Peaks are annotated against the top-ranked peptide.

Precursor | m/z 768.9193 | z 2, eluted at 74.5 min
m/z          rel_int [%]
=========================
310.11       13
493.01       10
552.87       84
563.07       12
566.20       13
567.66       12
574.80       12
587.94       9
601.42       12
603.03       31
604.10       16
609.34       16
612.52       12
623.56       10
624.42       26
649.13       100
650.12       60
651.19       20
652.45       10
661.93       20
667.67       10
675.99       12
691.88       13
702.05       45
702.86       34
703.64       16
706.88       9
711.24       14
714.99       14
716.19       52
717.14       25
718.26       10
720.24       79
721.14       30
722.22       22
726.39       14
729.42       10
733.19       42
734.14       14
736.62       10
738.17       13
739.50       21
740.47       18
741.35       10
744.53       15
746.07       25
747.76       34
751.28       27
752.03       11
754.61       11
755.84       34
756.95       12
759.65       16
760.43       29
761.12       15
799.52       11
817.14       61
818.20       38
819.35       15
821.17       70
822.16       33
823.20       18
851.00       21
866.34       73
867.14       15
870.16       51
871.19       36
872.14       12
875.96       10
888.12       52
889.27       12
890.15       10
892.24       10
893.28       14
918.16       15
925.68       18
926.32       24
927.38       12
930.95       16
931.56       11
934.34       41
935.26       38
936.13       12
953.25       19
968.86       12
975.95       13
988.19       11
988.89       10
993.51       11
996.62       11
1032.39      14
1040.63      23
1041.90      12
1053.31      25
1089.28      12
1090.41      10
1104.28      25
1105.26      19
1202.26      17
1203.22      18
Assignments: {"y2": 310.11, "y5": 649.13, "y6": 720.24, "y7": 821.17, "y8": 934.34, "b5": 603.03, "b6": 716.19, "b7": 817.14, "b8": 888.12, "precursor-H2O++": 759.65, "b5 isotope": 604.10, "b6 isotope": 717.14, "y6 isotope": 721.14, "b7 isotope": 818.20, "y7 isotope": 822.16, "b8 isotope": 889.27}
Rank 1: DVQFLLTAPEIYK
Probability correct: 0.98
Elemental formula: C73H113N15O21; Theoretical neutral mass: 1535.8235 Da; Explained intensity: 29%

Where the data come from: The protein sample was treated with trypsin for digestion. Fragmentation method: CID. Low-resolution MS/MS; allow 0.5 m/z on fragment masses.